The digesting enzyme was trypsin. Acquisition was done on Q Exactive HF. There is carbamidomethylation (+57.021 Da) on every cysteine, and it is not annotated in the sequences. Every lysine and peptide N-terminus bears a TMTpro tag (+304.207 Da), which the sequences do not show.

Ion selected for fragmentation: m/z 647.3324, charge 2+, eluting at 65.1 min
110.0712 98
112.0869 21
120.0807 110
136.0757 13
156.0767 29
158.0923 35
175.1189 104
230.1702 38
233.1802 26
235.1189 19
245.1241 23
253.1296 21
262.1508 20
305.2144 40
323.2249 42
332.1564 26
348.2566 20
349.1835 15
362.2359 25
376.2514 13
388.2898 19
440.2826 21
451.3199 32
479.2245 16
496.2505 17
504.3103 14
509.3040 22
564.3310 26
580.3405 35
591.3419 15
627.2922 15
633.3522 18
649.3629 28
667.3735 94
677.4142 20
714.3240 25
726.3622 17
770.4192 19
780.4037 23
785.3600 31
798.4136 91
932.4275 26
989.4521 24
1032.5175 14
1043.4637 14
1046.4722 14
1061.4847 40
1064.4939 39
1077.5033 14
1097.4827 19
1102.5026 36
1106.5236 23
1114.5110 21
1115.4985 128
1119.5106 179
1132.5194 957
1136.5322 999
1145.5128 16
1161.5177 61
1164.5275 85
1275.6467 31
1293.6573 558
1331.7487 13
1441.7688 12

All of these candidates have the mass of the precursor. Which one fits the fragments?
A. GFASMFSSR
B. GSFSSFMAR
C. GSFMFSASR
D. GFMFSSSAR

Candidate A, GFASMFSSR. Totals of matched b and y ions: 14 for A, 3 for B, 5 for C and 5 for D.

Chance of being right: 0.99
Explained peaks:
m/z 175.1189: y_1 +R
m/z 262.1508: y_2 +S
m/z 349.1835: y_3 +S
m/z 496.2505: y_4 +F
m/z 627.2922: y_5 +M
m/z 714.3240: y_6 +S
m/z 785.3600: y_7 +A
m/z 932.4275: y_8 +F
m/z 362.2359: b_1 +G
m/z 509.3040: b_2 +F
m/z 580.3405: b_3 +A
m/z 667.3735: b_4 +S
m/z 798.4136: b_5 +M
m/z 1032.5175: b_7 +FS
m/z 158.0923: y_1-NH3
m/z 245.1241: y_2-NH3
m/z 332.1564: y_3-NH3
m/z 479.2245: y_4-NH3
m/z 649.3629: b_4-H2O
m/z 780.4037: b_5-H2O
m/z 770.4192: a_5
m/z 1293.6573: prec
m/z 112.0869: imm. R-NH3
m/z 120.0807: imm. F
m/z 305.2144: tag ion